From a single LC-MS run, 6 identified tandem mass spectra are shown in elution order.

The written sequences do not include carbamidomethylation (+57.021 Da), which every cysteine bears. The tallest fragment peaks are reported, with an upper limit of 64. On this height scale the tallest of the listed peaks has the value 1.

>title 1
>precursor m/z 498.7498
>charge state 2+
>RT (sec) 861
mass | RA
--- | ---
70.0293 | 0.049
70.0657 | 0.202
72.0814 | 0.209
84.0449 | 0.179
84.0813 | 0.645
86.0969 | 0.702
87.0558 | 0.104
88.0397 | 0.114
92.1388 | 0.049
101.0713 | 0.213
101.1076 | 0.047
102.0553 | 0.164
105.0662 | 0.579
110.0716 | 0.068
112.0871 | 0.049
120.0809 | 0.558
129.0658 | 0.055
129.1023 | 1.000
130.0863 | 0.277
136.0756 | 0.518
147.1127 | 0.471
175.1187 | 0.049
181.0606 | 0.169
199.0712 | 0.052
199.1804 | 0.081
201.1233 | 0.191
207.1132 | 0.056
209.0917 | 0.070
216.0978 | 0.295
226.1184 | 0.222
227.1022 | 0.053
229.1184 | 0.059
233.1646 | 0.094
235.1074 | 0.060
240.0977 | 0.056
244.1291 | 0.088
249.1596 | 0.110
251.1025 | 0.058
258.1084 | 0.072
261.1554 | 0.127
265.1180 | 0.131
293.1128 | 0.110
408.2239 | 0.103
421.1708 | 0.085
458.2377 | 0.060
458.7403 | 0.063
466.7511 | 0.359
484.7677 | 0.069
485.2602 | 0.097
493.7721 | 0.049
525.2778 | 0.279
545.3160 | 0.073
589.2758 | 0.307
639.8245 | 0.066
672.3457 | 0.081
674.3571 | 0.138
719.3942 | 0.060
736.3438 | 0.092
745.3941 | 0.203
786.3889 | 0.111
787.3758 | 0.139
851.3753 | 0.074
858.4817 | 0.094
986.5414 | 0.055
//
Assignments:
- 147.1127: y1
- 261.1554: y2
- 408.2239: y3
- 589.2758: b5
- 736.3438: b6
- 129.1023: y1-H2O
- 130.0863: y1-NH3
- 244.1291: y2-NH3
- 525.2778: b5-CH4SO
- 672.3457: b6-CH4SO
- 786.3889: b7-CH4SO
- 466.7511: precursor-CH4SO++
- 84.0813: imm(K-NH3)
- 86.0969: imm(L/I)
- 87.0558: imm(N)
- 88.0397: imm(D)
- 101.1076: imm(K)
- 112.0871: imm(R-NH3)
- 120.0809: imm(F)
Sequences that fit: {"RLGM[Oxidation]DFNK": 0.90}

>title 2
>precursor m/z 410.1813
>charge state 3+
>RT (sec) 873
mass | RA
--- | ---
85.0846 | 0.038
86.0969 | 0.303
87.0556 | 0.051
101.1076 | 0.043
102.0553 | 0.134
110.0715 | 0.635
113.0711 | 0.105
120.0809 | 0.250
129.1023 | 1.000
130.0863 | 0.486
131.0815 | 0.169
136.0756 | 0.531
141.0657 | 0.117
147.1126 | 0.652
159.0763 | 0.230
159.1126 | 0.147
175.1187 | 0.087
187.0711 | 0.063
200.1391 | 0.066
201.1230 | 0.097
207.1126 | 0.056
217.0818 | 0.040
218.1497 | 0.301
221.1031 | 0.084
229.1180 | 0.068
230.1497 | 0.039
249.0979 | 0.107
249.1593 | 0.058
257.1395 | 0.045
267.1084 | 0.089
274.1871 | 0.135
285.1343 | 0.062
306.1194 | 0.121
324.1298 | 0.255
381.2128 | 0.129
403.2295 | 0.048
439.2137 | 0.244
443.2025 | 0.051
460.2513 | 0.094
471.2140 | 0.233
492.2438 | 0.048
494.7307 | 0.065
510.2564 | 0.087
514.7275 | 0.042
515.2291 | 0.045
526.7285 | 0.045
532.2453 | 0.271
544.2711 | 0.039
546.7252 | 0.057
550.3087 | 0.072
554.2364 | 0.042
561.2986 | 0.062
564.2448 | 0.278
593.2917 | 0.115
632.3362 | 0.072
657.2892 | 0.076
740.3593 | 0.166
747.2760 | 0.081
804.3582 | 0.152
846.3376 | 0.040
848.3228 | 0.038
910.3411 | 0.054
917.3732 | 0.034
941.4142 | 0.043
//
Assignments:
- 147.1126: y1
- 218.1497: y2
- 381.2128: y3
- 510.2564: y4
- 657.2892: y5
- 804.3582: y6
- 941.4142: y7
- 471.2140: y7++
- 564.2448: y9++
- 159.0763: b2
- 848.3228: b7
- 129.1023: y1-H2O
- 130.0863: y1-NH3
- 200.1391: y2-H2O
- 201.1230: y2-NH3
- 492.2438: y4-H2O
- 593.2917: y5-CH4SO
- 740.3593: y6-CH4SO
- 439.2137: y7-CH4SO++
- 526.7285: y8-H2O++
- 532.2453: y9-CH4SO++
- 141.0657: b2-H2O
- 554.2364: b5-H2O
- 131.0815: a2
- 187.0711: internal GE
- 249.0979: internal EH-H2O
- 257.1395: internal HF-CO
- 267.1084: internal EH
- 285.1343: internal HF
- 306.1194: internal GEH-H2O
- 324.1298: internal GEH
- 101.1076: imm(K)
- 102.0553: imm(E)
- 110.0715: imm(H)
- 120.0809: imm(F)
- 136.0756: imm(Y)
Sequences that fit: {"TGEHFM[Oxidation]EYAK": 0.99}

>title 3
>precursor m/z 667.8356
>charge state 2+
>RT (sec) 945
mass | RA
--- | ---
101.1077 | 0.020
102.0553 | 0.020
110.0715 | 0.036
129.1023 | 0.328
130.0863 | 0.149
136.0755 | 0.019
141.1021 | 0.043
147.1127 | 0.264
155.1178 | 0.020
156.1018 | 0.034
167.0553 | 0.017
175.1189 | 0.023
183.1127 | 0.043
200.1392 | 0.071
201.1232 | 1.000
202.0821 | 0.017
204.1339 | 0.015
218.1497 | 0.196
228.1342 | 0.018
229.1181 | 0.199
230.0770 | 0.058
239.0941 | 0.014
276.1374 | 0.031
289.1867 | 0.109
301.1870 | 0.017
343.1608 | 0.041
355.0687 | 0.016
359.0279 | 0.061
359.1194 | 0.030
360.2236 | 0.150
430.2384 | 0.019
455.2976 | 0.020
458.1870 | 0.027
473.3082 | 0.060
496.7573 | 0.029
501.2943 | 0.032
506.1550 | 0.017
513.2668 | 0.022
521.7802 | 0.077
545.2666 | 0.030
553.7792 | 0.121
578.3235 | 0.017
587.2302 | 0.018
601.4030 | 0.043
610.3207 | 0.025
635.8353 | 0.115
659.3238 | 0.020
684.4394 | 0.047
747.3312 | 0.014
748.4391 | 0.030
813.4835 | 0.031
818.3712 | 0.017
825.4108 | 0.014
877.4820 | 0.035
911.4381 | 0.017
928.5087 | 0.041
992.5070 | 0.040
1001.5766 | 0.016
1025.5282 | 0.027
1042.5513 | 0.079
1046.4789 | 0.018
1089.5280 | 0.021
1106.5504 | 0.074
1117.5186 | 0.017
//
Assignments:
- 147.1127: y1
- 218.1497: y2
- 289.1867: y3
- 360.2236: y4
- 473.3082: y5
- 601.4030: y6
- 748.4391: y7
- 877.4820: y8
- 992.5070: y9
- 496.7573: y9++
- 1106.5504: y10
- 553.7792: y10++
- 610.3207: y11++
- 229.1181: b2
- 343.1608: b3
- 458.1870: b4
- 587.2302: b5
- 1046.4789: b9
- 1117.5186: b10
- 129.1023: y1-H2O
- 130.0863: y1-NH3
- 200.1392: y2-H2O
- 684.4394: y7-CH4SO
- 813.4835: y8-CH4SO
- 430.2384: y8-H2O++
- 928.5087: y9-CH4SO
- 1042.5513: y10-CH4SO
- 1089.5280: y10-NH3
- 521.7802: y10-CH4SO++
- 545.2666: y10-NH3++
- 578.3235: y11-CH4SO++
- 201.1232: a2
- 635.8353: precursor-CH4SO++
- 659.3238: precursor-NH3++
- 202.0821: internal ND-CO
- 228.1342: internal IN
- 230.0770: internal ND
- 276.1374: internal M[Oxidation]K
- 359.1194: internal NDE
- 506.1550: internal NDEM[Oxidation]
- 101.1077: imm(K)
- 102.0553: imm(E)
Sequences that fit: {"DINDEM[Oxidation]KIAAAK": 0.99}

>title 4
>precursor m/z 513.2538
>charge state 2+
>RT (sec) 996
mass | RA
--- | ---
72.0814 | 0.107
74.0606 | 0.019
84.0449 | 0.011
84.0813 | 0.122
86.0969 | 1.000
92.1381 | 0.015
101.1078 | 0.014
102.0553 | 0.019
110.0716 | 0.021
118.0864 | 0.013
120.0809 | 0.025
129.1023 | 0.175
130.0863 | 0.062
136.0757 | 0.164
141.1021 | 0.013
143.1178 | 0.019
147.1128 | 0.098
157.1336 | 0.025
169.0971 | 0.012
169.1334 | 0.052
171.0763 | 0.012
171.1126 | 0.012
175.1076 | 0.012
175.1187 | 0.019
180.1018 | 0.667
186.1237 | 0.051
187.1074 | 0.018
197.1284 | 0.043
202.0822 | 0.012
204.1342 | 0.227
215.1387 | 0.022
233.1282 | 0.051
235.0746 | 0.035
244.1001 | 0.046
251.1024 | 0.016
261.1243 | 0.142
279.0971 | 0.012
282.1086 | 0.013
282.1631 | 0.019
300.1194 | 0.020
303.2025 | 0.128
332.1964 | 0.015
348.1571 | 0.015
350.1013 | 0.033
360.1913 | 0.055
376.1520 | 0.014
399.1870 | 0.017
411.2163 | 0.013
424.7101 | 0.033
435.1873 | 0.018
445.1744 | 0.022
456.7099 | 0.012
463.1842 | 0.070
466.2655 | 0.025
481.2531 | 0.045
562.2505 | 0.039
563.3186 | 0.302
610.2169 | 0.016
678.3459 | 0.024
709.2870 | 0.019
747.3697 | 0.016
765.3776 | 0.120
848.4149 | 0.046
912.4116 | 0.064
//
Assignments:
- 147.1128: y1
- 204.1342: y2
- 303.2025: y3
- 466.2655: y4
- 563.3186: y5
- 282.1631: y5++
- 678.3459: y6
- 765.3776: y7
- 912.4116: y8
- 456.7099: y8++
- 261.1243: b2
- 348.1571: b3
- 463.1842: b4
- 129.1023: y1-H2O
- 130.0863: y1-NH3
- 186.1237: y2-H2O
- 187.1074: y2-NH3
- 747.3697: y7-H2O
- 848.4149: y8-CH4SO
- 424.7101: y8-CH4SO++
- 197.1284: b2-CH4SO
- 399.1870: b4-CH4SO
- 445.1744: b4-H2O
- 435.1873: a4
- 481.2531: precursor-CH4SO++
- 235.0746: internal M[Oxidation]S
- 282.1086: internal SDP-H2O
- 300.1194: internal SDP
- 350.1013: internal M[Oxidation]SD
- 360.1913: internal PYV
- 376.1520: internal DPY
- 72.0814: imm(V)
- 84.0813: imm(K-NH3)
- 86.0969: imm(L/I)
- 101.1078: imm(K)
- 136.0757: imm(Y)
Sequences that fit: {"IM[Oxidation]SDPYVGK": 0.99}

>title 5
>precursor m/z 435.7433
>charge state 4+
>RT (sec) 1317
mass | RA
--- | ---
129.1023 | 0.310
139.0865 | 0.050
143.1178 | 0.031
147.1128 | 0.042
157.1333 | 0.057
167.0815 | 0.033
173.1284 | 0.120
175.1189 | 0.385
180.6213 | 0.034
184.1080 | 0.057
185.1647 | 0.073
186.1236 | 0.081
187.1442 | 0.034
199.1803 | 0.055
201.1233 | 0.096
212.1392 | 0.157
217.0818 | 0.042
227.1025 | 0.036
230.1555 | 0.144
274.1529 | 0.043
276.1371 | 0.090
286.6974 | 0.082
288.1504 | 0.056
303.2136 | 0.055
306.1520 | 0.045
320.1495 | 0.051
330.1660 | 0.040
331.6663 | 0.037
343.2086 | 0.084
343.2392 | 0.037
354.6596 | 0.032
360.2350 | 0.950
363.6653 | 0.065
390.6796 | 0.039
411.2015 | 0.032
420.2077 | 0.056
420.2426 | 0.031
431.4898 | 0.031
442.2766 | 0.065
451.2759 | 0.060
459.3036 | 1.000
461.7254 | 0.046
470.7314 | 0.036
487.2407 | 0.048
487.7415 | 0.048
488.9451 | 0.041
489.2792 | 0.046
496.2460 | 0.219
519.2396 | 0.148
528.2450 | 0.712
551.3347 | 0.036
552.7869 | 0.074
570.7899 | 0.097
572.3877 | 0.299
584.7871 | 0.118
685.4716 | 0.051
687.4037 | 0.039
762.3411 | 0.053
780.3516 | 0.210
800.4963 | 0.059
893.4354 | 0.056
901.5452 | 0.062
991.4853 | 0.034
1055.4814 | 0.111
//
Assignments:
- 175.1189: y1
- 303.2136: y2
- 360.2350: y3
- 180.6213: y3++
- 459.3036: y4
- 230.1555: y4++
- 572.3877: y5
- 286.6974: y5++
- 685.4716: y6
- 343.2392: y6++
- 800.4963: y7
- 901.5452: y8
- 451.2759: y8++
- 551.3347: y10++
- 488.9451: y13+++
- 276.1371: b2
- 320.1495: b5++
- 363.6653: b6++
- 420.2077: b7++
- 470.7314: b8++
- 1055.4814: b9
- 528.2450: b9++
- 584.7871: b10++
- 343.2086: y3-NH3
- 442.2766: y4-NH3
- 212.1392: b2-CH4SO
- 354.6596: b6-H2O++
- 411.2015: b7-H2O++
- 461.7254: b8-H2O++
- 991.4853: b9-CH4SO
- 519.2396: b9-H2O++
- 431.4898: precursor-NH3++++
- 173.1284: internal SL-CO
- 186.1236: internal GK
- 201.1233: internal SL
- 217.0818: internal TD
- 227.1025: internal PE
- 330.1660: internal LTD
- 489.2792: y13+++ iso1
Sequences that fit: {"M[Oxidation]KPEHSLTDILVGKR": 0.99}

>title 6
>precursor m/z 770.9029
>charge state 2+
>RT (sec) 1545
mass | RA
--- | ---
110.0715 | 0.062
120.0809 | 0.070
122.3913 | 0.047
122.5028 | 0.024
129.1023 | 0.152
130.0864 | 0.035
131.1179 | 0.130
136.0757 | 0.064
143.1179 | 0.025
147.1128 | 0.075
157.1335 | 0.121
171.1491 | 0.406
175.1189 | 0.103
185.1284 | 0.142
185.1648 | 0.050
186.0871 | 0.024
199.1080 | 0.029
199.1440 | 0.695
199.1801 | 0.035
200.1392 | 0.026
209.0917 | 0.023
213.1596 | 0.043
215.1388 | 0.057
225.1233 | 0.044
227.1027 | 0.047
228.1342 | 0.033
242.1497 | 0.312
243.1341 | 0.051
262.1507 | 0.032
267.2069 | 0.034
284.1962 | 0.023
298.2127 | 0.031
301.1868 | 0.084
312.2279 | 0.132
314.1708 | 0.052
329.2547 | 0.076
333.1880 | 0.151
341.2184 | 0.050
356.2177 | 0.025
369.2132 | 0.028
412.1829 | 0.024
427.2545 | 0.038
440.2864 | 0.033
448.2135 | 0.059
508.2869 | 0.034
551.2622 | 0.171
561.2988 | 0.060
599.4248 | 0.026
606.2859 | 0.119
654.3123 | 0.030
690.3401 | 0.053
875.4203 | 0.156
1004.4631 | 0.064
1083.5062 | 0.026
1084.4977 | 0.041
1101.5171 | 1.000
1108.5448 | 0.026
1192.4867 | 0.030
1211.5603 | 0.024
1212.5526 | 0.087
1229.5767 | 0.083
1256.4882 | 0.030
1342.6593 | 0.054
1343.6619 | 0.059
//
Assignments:
- 175.1189: y1
- 262.1507: y2
- 333.1880: y3
- 448.2135: y4
- 561.2988: y5
- 690.3401: y6
- 875.4203: y8
- 1004.4631: y9
- 1101.5171: y10
- 551.2622: y10++
- 1229.5767: y11
- 1342.6593: y12
- 199.1440: b2
- 312.2279: b3
- 440.2864: b4
- 1083.5062: y10-H2O
- 1084.4977: y10-NH3
- 1211.5603: y11-H2O
- 1212.5526: y11-NH3
- 606.2859: y11-H2O++
- 171.1491: a2
- 185.1648: internal VI-CO
- 186.0871: internal GQ
- 199.1080: internal PE-CO
- 209.0917: internal PE-H2O
- 213.1596: internal VI
- 215.1388: internal EL-CO
- 225.1233: internal EL-H2O
- 227.1027: internal PE
- 242.1497: internal IQ
- 243.1341: internal EL
- 341.2184: internal VIQ
- 412.1829: internal QPEG
- 654.3123: internal PEGQEL
- 1343.6619: y12 iso1
Sequences that fit: {"VVIQPEGQELDASR": 0.99}

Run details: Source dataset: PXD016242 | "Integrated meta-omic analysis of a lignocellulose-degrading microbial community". The sample: organism: SEM1b microbial consortium (Ruminiclostridium thermocellum, Coprothermobacter proteolyticus, Methanothermobacter thermautotrophicus and others); material: cells from culture; medium: spruce cellulose medium; time: 23 h. Protease: trypsin. Acquired on Q Exactive with HCD.